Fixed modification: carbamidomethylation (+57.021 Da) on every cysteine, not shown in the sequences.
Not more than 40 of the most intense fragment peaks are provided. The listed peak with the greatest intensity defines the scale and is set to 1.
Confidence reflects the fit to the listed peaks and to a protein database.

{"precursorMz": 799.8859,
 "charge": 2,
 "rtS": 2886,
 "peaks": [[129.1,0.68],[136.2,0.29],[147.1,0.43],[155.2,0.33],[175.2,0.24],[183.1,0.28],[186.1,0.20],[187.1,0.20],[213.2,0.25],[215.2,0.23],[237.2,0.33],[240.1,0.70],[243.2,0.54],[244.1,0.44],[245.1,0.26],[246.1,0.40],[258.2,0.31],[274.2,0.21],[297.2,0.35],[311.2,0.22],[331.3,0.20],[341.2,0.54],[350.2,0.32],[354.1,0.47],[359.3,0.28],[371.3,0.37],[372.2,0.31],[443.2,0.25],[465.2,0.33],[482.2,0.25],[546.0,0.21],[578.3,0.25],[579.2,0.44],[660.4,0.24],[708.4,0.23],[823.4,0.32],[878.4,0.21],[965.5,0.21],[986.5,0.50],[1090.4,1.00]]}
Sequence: EQGGQIYDEGYLVK (confidence 99%)
Molecular formula: C71H107N17O25
Monoisotopic mass: 1597.7624 Da
Explained intensity: 42%
Bond coverage: 8 of 13
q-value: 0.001
Protein: Alanine--tRNA ligase, cytoplasmic (AARS1, P49588)
Location: 537-550
Taxon: Homo sapiens
Neutral mass: 1597.757 Da
Termini: one end was not made by the enzyme
Explained peaks: y1-H2O at 129.1 | Imm-Y at 136.2 | y1 at 147.1 | b2-H2O at 240.1 | y2 at 246.1 | b2 at 258.2 | y3-H2O at 341.2 | b4-H2O at 354.1 | y3 at 359.3 | b5-H2O at 482.2 | y5 at 579.2 | y6 at 708.4 | y7 at 823.4 | y8 at 986.5

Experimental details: The sample is from Homo sapiens. Sample conditions: run type: fraction series; strain: HCCLM3; material: cultured cells; health: hepatocellular carcinoma; medium: DMEM with 10% fetal bovine serum; extract: whole-cell lysate tryptic peptides, high-pH reversed-phase fractionated; fraction: 1. The digesting enzyme was trypsin. The mass spectrometer used was Q Exactive HF, with HCD as the fragmentation method. Expect fragment mass errors of up to 0.5 m/z.